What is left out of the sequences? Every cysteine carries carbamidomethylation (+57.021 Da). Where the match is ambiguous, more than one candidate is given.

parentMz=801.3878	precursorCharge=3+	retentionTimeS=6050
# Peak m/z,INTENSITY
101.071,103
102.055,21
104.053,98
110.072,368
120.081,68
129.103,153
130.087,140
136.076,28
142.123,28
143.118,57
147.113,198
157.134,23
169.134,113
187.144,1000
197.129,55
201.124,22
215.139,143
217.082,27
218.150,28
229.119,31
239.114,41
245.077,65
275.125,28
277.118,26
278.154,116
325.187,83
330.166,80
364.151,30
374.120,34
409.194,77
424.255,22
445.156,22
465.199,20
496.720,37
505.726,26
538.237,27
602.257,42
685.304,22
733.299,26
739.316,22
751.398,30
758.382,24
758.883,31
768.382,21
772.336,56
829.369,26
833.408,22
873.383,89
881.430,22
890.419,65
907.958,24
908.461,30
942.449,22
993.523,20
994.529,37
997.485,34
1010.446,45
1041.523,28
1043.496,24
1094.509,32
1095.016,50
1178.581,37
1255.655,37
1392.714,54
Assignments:
imm E: 102.055
imm M: 104.053
imm H: 110.072
imm F: 120.081
y(1)-H2O: 129.103
y(1)-NH3: 130.087
y(1): 147.113
a(2): 187.144
b(2)-H2O: 197.129
internal LD-CO: 201.124
b(2): 215.139
internal DE-CO: 217.082
internal LD: 229.119
internal HT: 239.114
internal DE: 245.077
internal HH: 275.125
internal FE: 277.118
y(2): 278.154
b(3): 330.166
internal SFE: 364.151
internal DEE: 374.120
y(3): 409.194
internal DEEA: 445.156
internal TSFE: 465.199
y(8)-H2O(2+): 496.720
y(8)(2+): 505.726
y(4): 538.237
y(5): 685.304
y(12)(2+): 758.382
y(12)(2+) 13C: 758.883
y(6): 772.336
y(7): 873.383
y(15)(2+): 907.958
y(15)(2+) 13C: 908.461
b(17)(2+): 997.485
y(8): 1010.446
b(9): 1043.496
y(18)(2+): 1094.509
y(18)(2+) 13C: 1095.016
b(11): 1255.655
b(12): 1392.714
Assignment: TLDEEALDRIVHHTSFEMMK
How sure: confident, 99%
Chemical formula: C103H164N28O34S2; Calculated monoisotopic mass: 2401.1406 Da; Mass error: +0.4 ppm; Intensity explained: 79%; Cleavages seen: 14 of 19; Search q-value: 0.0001; From protein: Sulfotransferase 1B1 (Sult1b1, Q9QWG7); Residues: 215-234; Protein's organism: Mus musculus; Neutral mass: 2401.142 Da; Stretches of unproven order: T1-L2, A6-D8, I10-V11

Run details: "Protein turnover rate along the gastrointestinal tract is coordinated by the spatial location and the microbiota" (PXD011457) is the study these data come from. Origin (species): Mus musculus. Proteins were subjected to digestion with trypsin. The spectra were recorded with HCD fragmentation.